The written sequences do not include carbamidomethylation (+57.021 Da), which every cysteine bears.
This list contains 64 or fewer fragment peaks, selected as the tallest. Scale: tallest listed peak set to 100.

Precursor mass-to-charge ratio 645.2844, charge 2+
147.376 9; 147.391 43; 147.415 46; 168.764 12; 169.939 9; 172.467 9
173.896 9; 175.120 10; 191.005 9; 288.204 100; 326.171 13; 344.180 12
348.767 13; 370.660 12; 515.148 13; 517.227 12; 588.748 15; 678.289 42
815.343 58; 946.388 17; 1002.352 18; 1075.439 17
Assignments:
- 175.12: y_1
- 288.20: y_2
- 678.29: y_5
- 815.34: y_6
- 946.39: y_7
- 1075.44: y_8
- 588.75: y_9++
- 344.18: b_3
- 1002.35: b_8
- 326.17: b_3-H2O
Peptide call: LTEMHCDDIR, 0.99
PTMs: only the fixed ones
Chemical formula: C51H84N16O19S2
Precursor mass error: +0.2 ppm
Explained intensity: 61%
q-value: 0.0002
Source protein: Small ribosomal subunit protein uS15m (LOC113494267, A0A7E5VJ66)
Protein positions: 187-196
Protein's organism: Trichoplusia ni
Stretches of unproven order: C6-D8

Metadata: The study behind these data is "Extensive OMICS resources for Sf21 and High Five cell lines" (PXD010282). The study covers Spodoptera frugiperda and Trichoplusia ni. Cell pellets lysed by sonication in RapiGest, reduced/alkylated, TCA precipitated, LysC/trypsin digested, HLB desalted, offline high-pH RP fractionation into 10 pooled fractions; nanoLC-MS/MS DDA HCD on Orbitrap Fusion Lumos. Recorded for this sample: strain: High Five; material: cells; extract: tryptic peptides, high pH reversed-phase prefractionated; method: MaxQuant Andromeda peak list, HCD FTMS. The digest was prepared with trypsin. Peaks come from MaxQuant's processed lists, in which most multiply charged fragments are given as 1+.